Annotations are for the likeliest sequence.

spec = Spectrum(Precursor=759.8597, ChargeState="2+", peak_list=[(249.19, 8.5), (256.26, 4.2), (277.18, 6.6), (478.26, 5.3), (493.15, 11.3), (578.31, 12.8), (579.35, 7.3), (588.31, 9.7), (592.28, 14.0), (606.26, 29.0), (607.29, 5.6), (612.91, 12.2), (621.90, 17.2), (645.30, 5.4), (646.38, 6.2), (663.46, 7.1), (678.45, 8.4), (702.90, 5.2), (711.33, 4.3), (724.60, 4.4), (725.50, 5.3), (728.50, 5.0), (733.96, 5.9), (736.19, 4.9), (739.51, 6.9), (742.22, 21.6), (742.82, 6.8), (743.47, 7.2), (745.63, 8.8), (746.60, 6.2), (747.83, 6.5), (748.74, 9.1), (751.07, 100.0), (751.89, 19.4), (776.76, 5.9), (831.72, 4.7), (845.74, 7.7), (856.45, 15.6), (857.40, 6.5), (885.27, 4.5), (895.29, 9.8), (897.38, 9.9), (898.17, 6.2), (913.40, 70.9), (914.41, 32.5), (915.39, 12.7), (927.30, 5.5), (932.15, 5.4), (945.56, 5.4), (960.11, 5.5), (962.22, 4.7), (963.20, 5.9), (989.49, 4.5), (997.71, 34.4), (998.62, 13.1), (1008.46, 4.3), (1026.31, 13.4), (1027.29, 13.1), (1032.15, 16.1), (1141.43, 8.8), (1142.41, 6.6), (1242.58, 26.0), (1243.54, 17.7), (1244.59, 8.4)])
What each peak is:
y4 478.26
y5 592.28
y7 856.45
y8 913.40
y10 1141.43
y11 1242.58
y11(2+) 621.90
y12(2+) 678.45
b2 277.18
b4 493.15
b5 606.26
b8 927.30
y8-H2O 895.29
y9-H2O 1008.46
y11-H2O(2+) 612.91
b5-H2O 588.31
b6-H2O 645.30
a2 249.19
a5 578.31
prec-H2O(2+) 751.07
b5 isotope 607.29
y7 isotope 857.40
y8 isotope 914.41
y10 isotope 1142.41
Peptide: YLTDLGTYNAMEK (very strong, 99%)
Modified residues: none
Mass error: -1.5 ppm
Cleavages seen: 8 of 12
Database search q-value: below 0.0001
Source protein: NOL1/NOP2/Sun domain family member 4 (A0A8W8JCZ5)
Observed mass: 1517.705 Da
Order not shown by the fragments: T7-Y8, A10-K13

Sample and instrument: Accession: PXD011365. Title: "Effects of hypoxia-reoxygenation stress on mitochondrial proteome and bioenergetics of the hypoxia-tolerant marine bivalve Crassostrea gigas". This sample is of Magallana gigas origin. Experimental condition: material: gill mitochondria; extract: phosphoprotein-enriched mitochondrial proteins. Digestion: trypsin. Fragments were measured at unit resolution, so match them within 0.5 m/z.